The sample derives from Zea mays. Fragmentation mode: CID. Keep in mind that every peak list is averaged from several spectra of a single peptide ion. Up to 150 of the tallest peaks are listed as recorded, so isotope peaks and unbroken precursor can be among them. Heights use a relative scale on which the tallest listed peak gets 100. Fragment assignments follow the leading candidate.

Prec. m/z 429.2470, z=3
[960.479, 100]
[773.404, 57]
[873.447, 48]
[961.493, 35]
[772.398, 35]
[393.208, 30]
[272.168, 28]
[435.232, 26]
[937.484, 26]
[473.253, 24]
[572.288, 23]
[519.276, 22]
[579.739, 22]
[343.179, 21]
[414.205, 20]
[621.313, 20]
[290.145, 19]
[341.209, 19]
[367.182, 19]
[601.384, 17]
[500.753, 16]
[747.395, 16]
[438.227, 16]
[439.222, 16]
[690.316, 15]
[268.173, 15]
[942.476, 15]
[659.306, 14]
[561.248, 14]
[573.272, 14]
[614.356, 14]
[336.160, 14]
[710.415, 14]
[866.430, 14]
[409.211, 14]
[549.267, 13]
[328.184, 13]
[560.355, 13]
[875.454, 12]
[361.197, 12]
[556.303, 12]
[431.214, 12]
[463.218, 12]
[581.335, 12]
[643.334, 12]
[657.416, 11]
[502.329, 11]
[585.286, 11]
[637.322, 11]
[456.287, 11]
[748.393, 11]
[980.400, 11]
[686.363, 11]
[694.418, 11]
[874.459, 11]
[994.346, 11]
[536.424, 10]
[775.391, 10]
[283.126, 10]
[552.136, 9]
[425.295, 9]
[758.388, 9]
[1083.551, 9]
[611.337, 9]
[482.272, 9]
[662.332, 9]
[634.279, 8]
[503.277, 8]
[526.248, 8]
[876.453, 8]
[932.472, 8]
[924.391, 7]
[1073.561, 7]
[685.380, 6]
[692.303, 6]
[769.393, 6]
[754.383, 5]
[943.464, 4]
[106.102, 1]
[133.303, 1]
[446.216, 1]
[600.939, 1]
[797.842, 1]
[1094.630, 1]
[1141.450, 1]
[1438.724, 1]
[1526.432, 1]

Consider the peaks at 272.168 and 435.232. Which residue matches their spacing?
That is a gap of 163.064, so it matches tyrosine (Y) (residue mass 163.063).

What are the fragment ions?
  272.168 y2 +PR
  435.232 y3 +Y
  572.288 y4 +H
  772.398 y6 +SI
  873.447 y7 +T
  960.479 y8 +S
  1073.561 y9 +I
  556.303 b10^2
  754.383 y6-H2O
  942.476 y8-H2O
  414.205 internal IHY
  439.222 internal TSIH
  874.459 y7+i
  943.464 y8-H2O+i
  961.493 y8+i

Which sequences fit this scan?
LVISTSIHYPR, very high, 99%